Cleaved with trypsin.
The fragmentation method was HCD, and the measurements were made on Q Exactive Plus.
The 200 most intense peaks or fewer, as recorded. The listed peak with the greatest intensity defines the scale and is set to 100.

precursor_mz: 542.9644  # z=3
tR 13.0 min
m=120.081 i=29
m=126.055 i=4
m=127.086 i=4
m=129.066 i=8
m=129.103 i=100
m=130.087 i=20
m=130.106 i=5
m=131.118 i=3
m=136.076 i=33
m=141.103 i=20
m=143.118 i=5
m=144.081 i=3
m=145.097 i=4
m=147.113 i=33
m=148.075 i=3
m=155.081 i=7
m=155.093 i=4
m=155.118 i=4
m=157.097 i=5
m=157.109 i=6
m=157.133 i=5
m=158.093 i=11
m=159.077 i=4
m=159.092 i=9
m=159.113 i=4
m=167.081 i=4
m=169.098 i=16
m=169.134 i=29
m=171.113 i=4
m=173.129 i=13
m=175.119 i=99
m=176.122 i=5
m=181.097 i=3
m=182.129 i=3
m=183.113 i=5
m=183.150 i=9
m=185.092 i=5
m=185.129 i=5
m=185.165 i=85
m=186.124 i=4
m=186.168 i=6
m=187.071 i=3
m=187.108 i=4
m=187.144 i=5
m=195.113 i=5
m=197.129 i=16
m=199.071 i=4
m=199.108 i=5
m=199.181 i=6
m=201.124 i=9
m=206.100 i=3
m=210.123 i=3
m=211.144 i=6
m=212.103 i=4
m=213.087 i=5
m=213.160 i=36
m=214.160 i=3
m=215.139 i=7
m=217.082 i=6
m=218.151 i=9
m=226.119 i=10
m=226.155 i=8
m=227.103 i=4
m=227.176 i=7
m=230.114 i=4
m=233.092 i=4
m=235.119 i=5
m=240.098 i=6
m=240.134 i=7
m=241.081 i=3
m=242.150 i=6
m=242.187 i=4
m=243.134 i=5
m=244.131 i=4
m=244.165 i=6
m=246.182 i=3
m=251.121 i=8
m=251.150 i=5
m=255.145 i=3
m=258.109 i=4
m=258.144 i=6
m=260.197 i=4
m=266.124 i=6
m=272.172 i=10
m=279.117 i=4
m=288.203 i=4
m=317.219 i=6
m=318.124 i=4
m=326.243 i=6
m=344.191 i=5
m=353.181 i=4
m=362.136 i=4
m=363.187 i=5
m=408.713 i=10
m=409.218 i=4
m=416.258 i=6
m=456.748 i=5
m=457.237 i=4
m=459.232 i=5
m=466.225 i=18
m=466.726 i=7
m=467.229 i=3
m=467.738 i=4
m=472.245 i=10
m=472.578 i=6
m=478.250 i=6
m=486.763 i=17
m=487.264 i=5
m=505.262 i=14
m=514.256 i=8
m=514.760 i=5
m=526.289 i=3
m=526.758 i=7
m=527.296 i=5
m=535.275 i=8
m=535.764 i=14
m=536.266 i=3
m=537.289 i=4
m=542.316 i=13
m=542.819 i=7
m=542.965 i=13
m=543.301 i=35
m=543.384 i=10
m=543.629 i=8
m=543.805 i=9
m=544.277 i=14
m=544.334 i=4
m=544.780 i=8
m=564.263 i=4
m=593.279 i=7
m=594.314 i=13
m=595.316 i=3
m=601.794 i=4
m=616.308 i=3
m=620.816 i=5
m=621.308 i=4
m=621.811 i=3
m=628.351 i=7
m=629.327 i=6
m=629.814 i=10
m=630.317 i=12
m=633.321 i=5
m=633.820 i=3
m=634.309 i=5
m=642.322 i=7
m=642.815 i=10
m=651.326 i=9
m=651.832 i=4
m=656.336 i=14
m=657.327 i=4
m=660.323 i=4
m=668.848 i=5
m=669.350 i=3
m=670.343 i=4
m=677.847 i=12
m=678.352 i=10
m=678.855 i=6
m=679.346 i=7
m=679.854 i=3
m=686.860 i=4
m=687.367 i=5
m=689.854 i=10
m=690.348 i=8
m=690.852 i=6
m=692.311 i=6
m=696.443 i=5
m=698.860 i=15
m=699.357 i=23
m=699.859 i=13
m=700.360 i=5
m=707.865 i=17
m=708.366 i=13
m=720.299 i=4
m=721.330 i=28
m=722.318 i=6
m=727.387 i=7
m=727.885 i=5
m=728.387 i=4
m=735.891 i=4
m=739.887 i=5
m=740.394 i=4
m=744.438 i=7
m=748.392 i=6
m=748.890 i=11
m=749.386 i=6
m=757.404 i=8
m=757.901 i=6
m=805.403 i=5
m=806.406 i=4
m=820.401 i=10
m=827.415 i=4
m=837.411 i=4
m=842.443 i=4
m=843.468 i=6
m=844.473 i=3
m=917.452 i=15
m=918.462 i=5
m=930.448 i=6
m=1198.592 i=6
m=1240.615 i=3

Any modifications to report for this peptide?
Yes, it bears carbamidomethylation on C9.

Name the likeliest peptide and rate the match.
1) IVLVDDREC(cam)PVRR [0.99]

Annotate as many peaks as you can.
175.119 y1; 687.367 y5; 344.191 y5 2+; 408.713 y6 2+; 486.763 y7 2+; 601.794 y9 2+; 651.326 y10 2+; 707.865 y11 2+; 472.245 y11 3+; 757.404 y12 2+; 213.160 b2; 326.243 b3; 157.109 y1-H2O; 158.093 y1-NH3; 670.343 y5-NH3; 478.250 y7-NH3 2+; 535.275 y8-H2O 2+; 535.764 y8-NH3 2+; 593.279 y9-NH3 2+; 642.322 y10-H2O 2+; 642.815 y10-NH3 2+; 698.860 y11-H2O 2+; 699.357 y11-NH3 2+; 748.392 y12-H2O 2+; 748.890 y12-NH3 2+; 185.165 a2; 537.289 precursor-NH3 3+; 542.965 precursor 3+; 176.122 y1 iso1; 186.168 a2 iso1; 409.218 y6 2+ iso1; 472.578 y11 3+ iso1; 487.264 y7 2+ iso1; 536.266 y8-NH3 2+ iso1; 651.832 y10 2+ iso1; 699.859 y11-NH3 2+ iso1; 700.360 y11-NH3 2+ iso2; 708.366 y11 2+ iso1; 749.386 y12-NH3 2+ iso1; 757.901 y12 2+ iso1